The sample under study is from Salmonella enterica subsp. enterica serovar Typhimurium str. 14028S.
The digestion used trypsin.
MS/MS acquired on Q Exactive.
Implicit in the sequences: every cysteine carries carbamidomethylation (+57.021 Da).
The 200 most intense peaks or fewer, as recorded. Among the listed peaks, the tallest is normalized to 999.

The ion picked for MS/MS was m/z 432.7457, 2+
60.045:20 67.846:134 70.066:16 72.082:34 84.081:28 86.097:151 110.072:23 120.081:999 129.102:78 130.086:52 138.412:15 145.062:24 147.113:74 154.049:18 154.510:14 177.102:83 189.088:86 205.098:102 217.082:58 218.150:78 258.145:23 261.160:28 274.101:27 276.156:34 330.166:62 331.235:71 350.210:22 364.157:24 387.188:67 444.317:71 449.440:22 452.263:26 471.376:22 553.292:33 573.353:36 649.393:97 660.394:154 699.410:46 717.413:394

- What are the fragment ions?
  147.113 -> y1 +K, 218.150 -> y2 +A, 331.235 -> y3 +L, 444.317 -> y4 +L, 573.353 -> y5 +E, 660.394 -> y6 +S, 717.413 -> y7 +G, 205.098 -> b2 +FG, 129.102 -> y1-H2O, 130.086 -> y1-NH3, 699.410 -> y7-H2O, 350.210 -> y7-H2O(2+), 177.102 -> a2, 145.062 -> internal GS, 189.088 -> internal SE-CO, 217.082 -> internal SE, 274.101 -> internal GSE, 330.166 -> internal SEL, 387.188 -> internal GSEL, 60.045 -> Imm-S, 84.081 -> Imm-K-NH3, 86.097 -> Imm-L/I, 120.081 -> Imm-F

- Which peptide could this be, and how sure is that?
  FGSELLAK [almost certain]

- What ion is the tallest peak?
  The peak at m/z 120.081 comes from Imm-F, that is, the immonium ion of phenylalanine.

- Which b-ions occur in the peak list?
  b2.